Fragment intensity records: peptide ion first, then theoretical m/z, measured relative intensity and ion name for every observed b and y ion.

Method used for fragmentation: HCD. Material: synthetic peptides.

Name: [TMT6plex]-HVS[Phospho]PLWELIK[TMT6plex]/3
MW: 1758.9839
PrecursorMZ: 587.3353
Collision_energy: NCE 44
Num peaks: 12
184.1182 2 b1²⁺
317.1516 5 b3²⁺
367.2291 51 b1
376.2757 100 y1
422.2200 1 b5²⁺
466.2975 16 b2
489.3598 65 y2
515.2596 1 b6²⁺
602.4438 36 y3
731.4865 21 y4
843.4327 5 b5
917.5658 6 y5

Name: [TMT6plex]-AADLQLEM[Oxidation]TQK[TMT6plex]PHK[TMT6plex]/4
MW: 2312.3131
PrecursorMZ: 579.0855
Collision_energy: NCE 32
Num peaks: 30
257.1710 4 y2²⁺
305.6974 20 y3²⁺
323.2199 2 y4³⁺
365.9062 2 y5³⁺
372.2444 3 b2
376.2757 18 y1
399.5887 4 y6³⁺
448.6005 11 y7³⁺
484.3263 23 y4²⁺
487.2714 68 b3
491.6147 10 y8³⁺
513.3347 8 y2
529.3094 16 y9³⁺
548.3556 21 y5²⁺
571.9956 3 y10³⁺
598.8794 47 y6²⁺
600.3555 54 b4
609.6902 3 y11³⁺
610.3874 61 y3
646.6888 2 b13³⁺
672.3971 44 y7²⁺
728.4140 100 b5
736.9184 47 y8²⁺
793.4604 30 y9²⁺
841.4981 17 b6
852.4738 8 b11²⁺
857.4897 2 y10²⁺
970.5406 12 b7
971.5452 5 y12²⁺
1117.5760 1 b8

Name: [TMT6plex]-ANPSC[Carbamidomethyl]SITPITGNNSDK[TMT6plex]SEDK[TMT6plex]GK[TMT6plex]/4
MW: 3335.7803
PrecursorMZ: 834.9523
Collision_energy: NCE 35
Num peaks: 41
301.2073 19 b1
376.2757 18 y1
395.7812 30 y3²⁺
415.2502 63 b2
433.2972 11 y2
453.2946 5 y4²⁺
493.6430 22 y7³⁺
512.3030 3 b3
560.9960 2 y9³⁺
561.3320 3 y6²⁺
599.0103 4 y10³⁺
599.3350 31 b4
637.0247 3 y11³⁺
656.0318 5 y12³⁺
689.7144 18 y13³⁺
727.4091 6 y14³⁺
739.9609 34 y7²⁺
759.3657 29 b5
759.7599 58 y15³⁺
790.5551 31 y3
793.4425 17 y16³⁺
797.4744 3 y8²⁺
840.9904 10 y9²⁺
846.3977 79 b6
898.0118 8 y10²⁺
905.5820 3 y4
913.4915 2 y19³⁺
955.0333 11 y11²⁺
959.4818 32 b7
983.5441 33 y12²⁺
1034.0679 51 y13²⁺
1060.5294 71 b8
1090.6100 14 y14²⁺
1121.6566 8 y6
1139.1364 100 y15²⁺
1189.6602 25 y16²⁺
1270.6663 3 b10
1274.1235 3 b20²⁺
1289.7181 3 y18²⁺
1369.7335 2 y19²⁺
1478.9146 4 y7

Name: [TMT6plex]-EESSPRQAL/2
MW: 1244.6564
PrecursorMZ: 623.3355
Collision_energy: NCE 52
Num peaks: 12
132.1019 36 y1
203.1390 8 y2
359.2128 84 b1
458.2403 11 b6²⁺
487.2987 3 y4
488.2554 99 b2
575.2874 100 b3
584.3515 17 y5
662.3195 72 b4
671.3835 6 y6
759.3722 5 b5
887.4581 6 y8

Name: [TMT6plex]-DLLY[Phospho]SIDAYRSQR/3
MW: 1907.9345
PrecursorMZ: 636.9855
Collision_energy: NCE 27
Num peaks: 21
175.1190 11 y1
273.6590 5 y4²⁺
303.1775 1 y2
345.1971 10 b1
355.1906 6 y5²⁺
390.2096 5 y3
390.7092 100 y6²⁺
448.2227 14 y7²⁺
458.2812 2 b2
504.7647 1 y8²⁺
548.2807 2 y9²⁺
571.3653 6 b3
669.7955 1 y10²⁺
726.3376 2 y11²⁺
760.3734 4 b10²⁺
782.8796 8 y12²⁺
814.3950 2 b4
867.9187 6 b12²⁺
901.4269 4 b5
1014.5110 1 b6
1129.5380 12 b7

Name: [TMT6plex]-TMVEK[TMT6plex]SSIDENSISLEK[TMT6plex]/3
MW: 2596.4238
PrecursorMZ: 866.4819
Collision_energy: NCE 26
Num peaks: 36
331.2179 24 b1
376.2757 73 y1
462.2584 22 b2
505.3183 46 y2
524.3173 13 b5²⁺
561.3268 19 b3
567.8333 12 b6²⁺
611.3493 32 b7²⁺
618.4024 28 y3
667.8914 16 b8²⁺
690.3694 21 b4
705.4344 93 y4
725.4048 100 b9²⁺
789.9261 27 b10²⁺
818.5185 22 y5
846.9476 37 b11²⁺
890.4636 42 b12²⁺
905.5505 23 y6
947.0056 18 b13²⁺
954.5381 9 y13²⁺
990.5216 18 b14²⁺
1019.0594 6 y14²⁺
1019.5934 26 y7
1047.0637 3 b15²⁺
1068.5936 7 y15²⁺
1111.5850 6 b16²⁺
1134.1139 6 y16²⁺
1148.6360 30 y8
1263.6630 17 y9
1334.7754 2 b8
1376.7471 5 y10
1449.8024 8 b9
1463.7791 5 y11
1550.8112 6 y12
1578.8450 5 b10
1779.9199 2 b12

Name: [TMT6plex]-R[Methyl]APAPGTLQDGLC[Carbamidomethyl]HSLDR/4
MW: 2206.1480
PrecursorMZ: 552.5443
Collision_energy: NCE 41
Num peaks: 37
175.1190 68 y1
200.6471 6 b1²⁺
236.1657 2 b2²⁺
284.6920 3 b3²⁺
290.1459 9 y2
314.1641 24 y5²⁺
320.2106 13 b4²⁺
368.7370 5 b5²⁺
394.1794 16 y6²⁺
397.2477 24 b6²⁺
400.2870 5 b1
403.2299 17 y3
447.7716 100 b7²⁺
450.7214 2 y7²⁺
471.3241 3 b2
479.2322 8 y8²⁺
490.2620 76 y4
504.3136 53 b8²⁺
536.7457 3 y9²⁺
568.3429 31 b9²⁺
625.8564 60 b10²⁺
627.3209 54 y5
639.4139 17 b4
654.3671 61 b11²⁺
678.3527 2 b17³⁺
710.9091 7 b12²⁺
787.3516 38 y6
790.9244 2 b13²⁺
793.4882 5 b6
894.5359 14 b7
900.4356 4 y7
957.4571 10 y8
1007.6199 6 b8
1072.4840 7 y9
1200.5426 4 y10
1250.7054 2 b10
1307.7269 4 b11

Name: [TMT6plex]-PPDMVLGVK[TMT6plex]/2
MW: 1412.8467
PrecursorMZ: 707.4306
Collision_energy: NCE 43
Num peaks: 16
327.2230 7 b1
376.2757 70 y1
424.2757 1 b2
475.3441 18 y2
532.3656 59 y3
539.3027 100 b3
645.4497 36 y4
670.3431 37 b4
744.5181 10 y5
769.4116 22 b5
875.5586 14 y6
882.4957 10 b6
939.5171 13 b7
990.5855 1 y7
1038.5856 3 b8
1087.6383 10 y8

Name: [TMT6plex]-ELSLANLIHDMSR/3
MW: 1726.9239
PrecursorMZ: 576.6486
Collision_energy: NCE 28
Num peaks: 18
323.1423 42 y5²⁺
379.6843 21 y6²⁺
393.1915 11 y3
436.2263 5 y7²⁺
493.2478 11 y8²⁺
508.2184 26 y4
528.7664 5 y9²⁺
559.3289 16 b3
610.8636 16 b9²⁺
645.2773 100 y5
668.3771 11 b10²⁺
672.4130 26 b4
743.4501 21 b5
758.3614 37 y6
857.4930 47 b6
871.4454 5 y7
970.5771 26 b7
1083.6611 11 b8